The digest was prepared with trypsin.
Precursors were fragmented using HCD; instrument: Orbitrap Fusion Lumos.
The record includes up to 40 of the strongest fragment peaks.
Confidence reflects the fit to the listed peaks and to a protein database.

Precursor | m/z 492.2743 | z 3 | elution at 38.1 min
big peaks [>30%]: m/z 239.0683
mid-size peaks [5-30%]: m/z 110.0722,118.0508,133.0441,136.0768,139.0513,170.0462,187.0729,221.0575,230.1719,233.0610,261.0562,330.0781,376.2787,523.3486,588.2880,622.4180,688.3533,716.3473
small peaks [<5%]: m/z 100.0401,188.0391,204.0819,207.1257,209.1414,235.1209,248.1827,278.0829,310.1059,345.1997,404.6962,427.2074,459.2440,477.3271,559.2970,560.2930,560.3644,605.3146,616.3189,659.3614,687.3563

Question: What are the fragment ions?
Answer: y1+ (376.2787), y2+ (523.3486), y3+ (622.4180), b1+ (345.1997), b2+ (459.2440), b3+ (588.2880), b4+ (716.3473), b5++ (427.2074), a3+ (560.2930), a4+ (688.3533), imm H (110.0722), cleaved tag (230.1719)

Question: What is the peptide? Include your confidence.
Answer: [TMT6plex]-DNEQHVFK[TMT6plex] (99%)

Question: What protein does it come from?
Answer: Complement factor B (CFB, P00751, Homo sapiens), residues 447 to 454.